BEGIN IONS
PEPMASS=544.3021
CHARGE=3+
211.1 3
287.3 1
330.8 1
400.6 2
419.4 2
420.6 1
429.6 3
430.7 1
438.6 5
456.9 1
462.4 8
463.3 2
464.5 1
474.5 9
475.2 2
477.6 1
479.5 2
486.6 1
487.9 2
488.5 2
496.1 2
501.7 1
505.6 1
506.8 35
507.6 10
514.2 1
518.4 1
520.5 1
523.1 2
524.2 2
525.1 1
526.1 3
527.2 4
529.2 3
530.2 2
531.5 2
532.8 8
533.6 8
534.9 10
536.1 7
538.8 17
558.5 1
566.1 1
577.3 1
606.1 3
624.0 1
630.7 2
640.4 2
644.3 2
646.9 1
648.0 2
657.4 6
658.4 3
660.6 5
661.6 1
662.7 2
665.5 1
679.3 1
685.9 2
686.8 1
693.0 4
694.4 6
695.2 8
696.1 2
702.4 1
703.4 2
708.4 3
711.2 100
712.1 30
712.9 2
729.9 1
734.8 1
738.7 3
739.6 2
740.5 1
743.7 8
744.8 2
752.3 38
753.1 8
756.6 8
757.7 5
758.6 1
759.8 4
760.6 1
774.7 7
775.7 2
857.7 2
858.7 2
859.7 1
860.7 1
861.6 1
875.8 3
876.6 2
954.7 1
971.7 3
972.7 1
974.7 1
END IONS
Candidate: KNEEGVVTNLFRPK (very high, 99%)
PTMs: none
Molecular formula: C72H119N21O22
Theoretical neutral mass: 1629.8839 Da
Precursor mass error: +0.4 ppm
Bond coverage: 5 of 13
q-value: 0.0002
From protein: ferredoxin--NADP(+) reductase (SELMODRAFT_25109, D8TAT5)
Species: Selaginella moellendorffii
Neutral mass: 1629.884 Da
Ions assigned:
660.6  y5
774.7  y6
875.8  y7
438.6  y7^2
752.3  y13^2
657.4  b6
971.7  b9
756.6  b7 or y6-H2O
538.8  precursor-H2O^3
658.4  b6+i
661.6  y5+i
775.7  y6+i
876.6  y7+i
972.7  b9+i

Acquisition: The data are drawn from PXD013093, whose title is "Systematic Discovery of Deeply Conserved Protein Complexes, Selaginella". Source species: Selaginella moellendorffii. Sample conditions: run type: fraction series; material: green tissue; extract: native protein extract, size exclusion chromatography; fraction: SEC fraction 03. The digesting enzyme was trypsin. The instrument in this experiment was Orbitrap Fusion Lumos. The fragment scans are low resolution (about ±0.5 m/z).